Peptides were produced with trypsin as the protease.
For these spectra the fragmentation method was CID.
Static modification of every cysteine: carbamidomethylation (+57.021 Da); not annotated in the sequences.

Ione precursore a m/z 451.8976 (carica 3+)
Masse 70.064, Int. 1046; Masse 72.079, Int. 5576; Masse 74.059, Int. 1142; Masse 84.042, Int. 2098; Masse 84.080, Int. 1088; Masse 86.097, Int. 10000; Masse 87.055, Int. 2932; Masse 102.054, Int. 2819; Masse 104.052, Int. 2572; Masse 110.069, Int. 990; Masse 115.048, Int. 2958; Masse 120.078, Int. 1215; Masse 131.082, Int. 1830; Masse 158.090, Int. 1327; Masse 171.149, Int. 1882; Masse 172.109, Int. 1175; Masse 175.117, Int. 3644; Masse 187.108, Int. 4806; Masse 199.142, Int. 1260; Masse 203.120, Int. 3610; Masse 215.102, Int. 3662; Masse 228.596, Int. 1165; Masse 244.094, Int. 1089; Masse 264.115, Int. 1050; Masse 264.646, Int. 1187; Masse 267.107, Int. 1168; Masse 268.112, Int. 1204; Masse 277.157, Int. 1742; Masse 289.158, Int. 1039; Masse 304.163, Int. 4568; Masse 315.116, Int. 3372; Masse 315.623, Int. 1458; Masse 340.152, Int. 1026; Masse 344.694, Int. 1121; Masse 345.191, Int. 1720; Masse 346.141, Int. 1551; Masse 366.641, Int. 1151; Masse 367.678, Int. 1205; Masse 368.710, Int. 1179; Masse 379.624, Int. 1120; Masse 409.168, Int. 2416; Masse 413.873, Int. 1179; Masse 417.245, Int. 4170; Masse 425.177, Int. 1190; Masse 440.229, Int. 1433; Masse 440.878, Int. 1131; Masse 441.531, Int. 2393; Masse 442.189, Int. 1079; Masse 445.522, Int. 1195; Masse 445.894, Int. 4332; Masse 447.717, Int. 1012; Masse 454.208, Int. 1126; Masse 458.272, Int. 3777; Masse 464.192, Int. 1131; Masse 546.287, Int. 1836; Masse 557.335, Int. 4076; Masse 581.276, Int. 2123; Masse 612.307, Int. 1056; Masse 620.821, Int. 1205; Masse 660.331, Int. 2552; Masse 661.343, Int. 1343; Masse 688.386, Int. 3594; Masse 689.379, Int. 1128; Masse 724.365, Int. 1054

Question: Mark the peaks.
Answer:
175.12,y1 +R
304.16,y2 +E
417.25,y3 +L
546.29,y4 +E
660.33,y5 +N
581.28,b6
158.09,y1-NH3
264.65,y4-H2O(2+)
464.19,b5-H2O
87.06,a2
445.89,p-H2O(3+)
425.18,GTEH internal
72.08,imm. V
74.06,imm. T
86.10,imm. L/I
102.05,imm. E
110.07,imm. H

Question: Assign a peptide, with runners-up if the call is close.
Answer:
1) GGTEHVINELER, 99%

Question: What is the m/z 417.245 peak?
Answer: The ion y3 gives the peak at m/z 417.245; it corresponds to the last 3 residues (LER), charge 1+.

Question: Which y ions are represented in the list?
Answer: y1, y2, y3, y4 and y5.

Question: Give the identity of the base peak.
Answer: m/z 86.097: imm. L/I, the immonium ion of leucine or isoleucine.